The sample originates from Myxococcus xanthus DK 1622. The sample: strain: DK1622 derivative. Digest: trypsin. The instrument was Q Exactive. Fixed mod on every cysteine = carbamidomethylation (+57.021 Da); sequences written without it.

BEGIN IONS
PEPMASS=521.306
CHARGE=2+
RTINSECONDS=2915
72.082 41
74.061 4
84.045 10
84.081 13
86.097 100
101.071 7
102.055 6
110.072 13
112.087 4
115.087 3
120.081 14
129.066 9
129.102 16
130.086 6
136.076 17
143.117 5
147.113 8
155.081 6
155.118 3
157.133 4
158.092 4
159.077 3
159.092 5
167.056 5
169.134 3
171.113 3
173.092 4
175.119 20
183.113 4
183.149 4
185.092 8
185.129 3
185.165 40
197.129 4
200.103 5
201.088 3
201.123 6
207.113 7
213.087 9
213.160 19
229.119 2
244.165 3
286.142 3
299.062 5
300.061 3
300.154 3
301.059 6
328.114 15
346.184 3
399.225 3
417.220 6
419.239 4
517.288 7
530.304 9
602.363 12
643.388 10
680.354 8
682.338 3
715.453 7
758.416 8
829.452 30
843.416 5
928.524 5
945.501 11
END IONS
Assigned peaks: 175.119 y1 +R, 346.184 y3 +GN, 417.220 y4 +A, 530.304 y5 +L, 643.388 y6 +I, 758.416 y7 +D, 829.452 y8 +A, 928.524 y9 +V, 213.160 b2 +IV, 399.225 b4 +AD, 158.092 y1-NH3, 185.165 a2, 143.117 internal-VA-CO, 157.133 internal-LA-CO, 171.113 internal-VA, 185.129 internal-LA, 201.123 internal-DI-CO, 229.119 internal-DI, 286.142 internal-VAD, 300.154 internal-ADI, 72.082 imm V, 86.097 imm L/I, 112.087 imm R-NH3
Top candidate: IVADILAGNR - confident, 99%
Modifications: none | Formula: C45H80N14O14 | Calculated mass: 1040.5978 Da | Matched intensity: 53% | Cleavages seen: 8 of 9 | From protein: Acetyltransferase, GNAT family (MXAN_4576, Q1D3M9) | Location: 877-886 | Taxon: Myxococcus xanthus | Measured neutral mass: 1040.597 Da | Residues the ladder does not order: G8-N9
Likely co-fragmented peptide: GAAYYGWVR (2+), giving 129.066 b2, 200.103 b3, 517.288 y4, 680.354 y5, 843.416 y6